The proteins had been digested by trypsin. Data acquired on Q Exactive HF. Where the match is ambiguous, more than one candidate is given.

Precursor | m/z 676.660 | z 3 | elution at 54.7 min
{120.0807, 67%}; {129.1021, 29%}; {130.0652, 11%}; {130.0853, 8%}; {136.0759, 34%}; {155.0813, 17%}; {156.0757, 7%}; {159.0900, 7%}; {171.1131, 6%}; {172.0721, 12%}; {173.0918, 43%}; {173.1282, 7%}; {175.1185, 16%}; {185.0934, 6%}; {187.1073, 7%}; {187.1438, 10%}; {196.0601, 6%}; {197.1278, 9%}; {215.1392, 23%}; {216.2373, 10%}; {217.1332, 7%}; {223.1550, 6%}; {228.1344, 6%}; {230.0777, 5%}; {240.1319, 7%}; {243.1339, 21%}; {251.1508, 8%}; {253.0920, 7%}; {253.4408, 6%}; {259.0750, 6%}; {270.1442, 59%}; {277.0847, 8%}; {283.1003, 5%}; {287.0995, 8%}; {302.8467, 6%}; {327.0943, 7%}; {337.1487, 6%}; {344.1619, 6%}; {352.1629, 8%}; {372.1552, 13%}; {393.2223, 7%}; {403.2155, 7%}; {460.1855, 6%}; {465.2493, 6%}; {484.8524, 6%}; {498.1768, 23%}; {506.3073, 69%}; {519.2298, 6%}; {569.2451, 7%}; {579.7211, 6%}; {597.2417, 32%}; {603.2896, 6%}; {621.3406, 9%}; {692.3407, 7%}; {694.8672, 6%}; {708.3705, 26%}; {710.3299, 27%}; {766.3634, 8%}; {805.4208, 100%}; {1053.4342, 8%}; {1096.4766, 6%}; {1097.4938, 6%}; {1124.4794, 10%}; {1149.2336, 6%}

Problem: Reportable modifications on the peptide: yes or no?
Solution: No modification to report.

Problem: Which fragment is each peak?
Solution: y4 (506.3073), y5 +D (621.3406), y6 +S (708.3705), y7 +P (805.4208), y7^2 (403.2155), b4 (498.1768), b5 +V (597.2417), b6 +I (710.3299), b10 (1053.4342), b11 +A (1124.4794), int(IG) (171.1131), int(GN) (172.0721), int(PS) (185.0934), int(VP) (197.1278), int(GAV) (228.1344), int(ND) (230.0777), int(HD) (253.0920), int(GND) (287.0995), int(HDV) (352.1629), int(HDVI) (465.2493), int(PSDFR) (603.2896), Imm-F (120.0807)

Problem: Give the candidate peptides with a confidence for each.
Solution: NMHDVIGNDGAVPSDFRAL, probability 0.99

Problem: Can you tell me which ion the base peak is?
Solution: What appears at m/z 805.4208 is y7, namely the last 7 residues (PSDFRAL), charge 1+.

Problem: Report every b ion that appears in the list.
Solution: b4, b5, b6, b10 and b11.